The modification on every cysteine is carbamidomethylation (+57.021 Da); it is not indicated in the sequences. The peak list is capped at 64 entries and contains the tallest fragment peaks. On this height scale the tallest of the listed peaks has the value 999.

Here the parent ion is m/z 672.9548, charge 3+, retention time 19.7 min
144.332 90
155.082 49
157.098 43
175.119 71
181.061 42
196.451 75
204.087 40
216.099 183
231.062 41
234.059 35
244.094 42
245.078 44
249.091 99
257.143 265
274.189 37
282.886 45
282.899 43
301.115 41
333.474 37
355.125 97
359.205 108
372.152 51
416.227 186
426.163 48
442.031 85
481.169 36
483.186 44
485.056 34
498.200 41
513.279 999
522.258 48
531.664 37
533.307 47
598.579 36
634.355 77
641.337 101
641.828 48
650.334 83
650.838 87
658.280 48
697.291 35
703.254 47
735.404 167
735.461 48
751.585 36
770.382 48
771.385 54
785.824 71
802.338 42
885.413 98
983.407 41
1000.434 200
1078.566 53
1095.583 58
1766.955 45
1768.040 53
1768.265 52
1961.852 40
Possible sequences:
1. SQQGDAAGSSQDDEQPGPSR, almost certain, 99%
Matched intensity: 56% | Protein's organism: Sparus aurata | Residues the ladder does not order: S1-Q2, Q3-A7, G8-S9, S10-Q11, P18-S19
Fragment assignments: 175.119: y1; 359.205: y3; 416.227: y4; 513.279: y5; 257.143: y5++; 641.337: y6; 770.382: y7; 885.413: y8; 1000.434: y9; 216.099: b2; 658.280: b7; 802.338: b9; 983.407: y9-NH3; 498.200: b5-H2O; 697.291: b8-H2O; 155.082: int. PG; 231.062: int. DD; 244.094: int. QD; 245.078: int. DE; 301.115: int. QGD; 372.152: int. QGDA

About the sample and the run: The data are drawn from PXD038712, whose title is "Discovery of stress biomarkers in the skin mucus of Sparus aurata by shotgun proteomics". The sample under study is from Sparus aurata. Experimental condition: material: skin mucus; treatment: hypoxia. enzyme=trypsin. The instrument in this experiment was Q Exactive.